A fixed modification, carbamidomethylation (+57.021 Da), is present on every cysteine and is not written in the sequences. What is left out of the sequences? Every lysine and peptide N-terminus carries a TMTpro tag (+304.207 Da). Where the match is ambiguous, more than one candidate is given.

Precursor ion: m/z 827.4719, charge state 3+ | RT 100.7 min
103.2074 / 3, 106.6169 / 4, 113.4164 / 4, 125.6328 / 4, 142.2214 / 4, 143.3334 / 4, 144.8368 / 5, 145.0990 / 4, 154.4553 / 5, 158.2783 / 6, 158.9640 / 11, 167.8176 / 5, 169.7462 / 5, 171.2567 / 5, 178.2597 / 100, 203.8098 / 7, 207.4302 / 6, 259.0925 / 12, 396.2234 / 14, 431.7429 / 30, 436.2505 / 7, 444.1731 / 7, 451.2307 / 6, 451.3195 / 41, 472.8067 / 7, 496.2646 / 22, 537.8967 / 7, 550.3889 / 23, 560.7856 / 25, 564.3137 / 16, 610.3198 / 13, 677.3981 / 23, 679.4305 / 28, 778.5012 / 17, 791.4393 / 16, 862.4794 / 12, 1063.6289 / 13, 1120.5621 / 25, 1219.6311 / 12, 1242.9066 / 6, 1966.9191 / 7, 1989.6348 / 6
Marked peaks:
451.32: y1
679.43: y3
1120.56: b7
677.40: b3
550.39: y2
778.50: y4
564.31: b2
791.44: b4
1063.63: y7
862.48: b5
259.09: int EE
1219.63: b8
436.25: b1
444.17: int NAEE
Possible sequences:
#1 MQINAEEVVVGDLVEVK - 0.99
PTMs: only the fixed ones
Chemical formula: C97[13C]14H188N22[15N]4O34S
Precursor mass error: +3.4 ppm
Explained intensity: 44%
Backbone bonds with an ion: 12 of 16
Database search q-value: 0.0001
From protein: Sodium/potassium-transporting ATPase subunit alpha-2 (Atp1a2, Q6PIE5)
Organism: Mus musculus
Precursor neutral mass: 2479.394 Da

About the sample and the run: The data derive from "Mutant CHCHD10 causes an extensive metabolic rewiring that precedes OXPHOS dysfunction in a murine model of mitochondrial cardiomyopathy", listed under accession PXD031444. Sample: Mus musculus. The sample: material: heart. The digestion used trypsin. These are HCD spectra acquired on Orbitrap Fusion Lumos.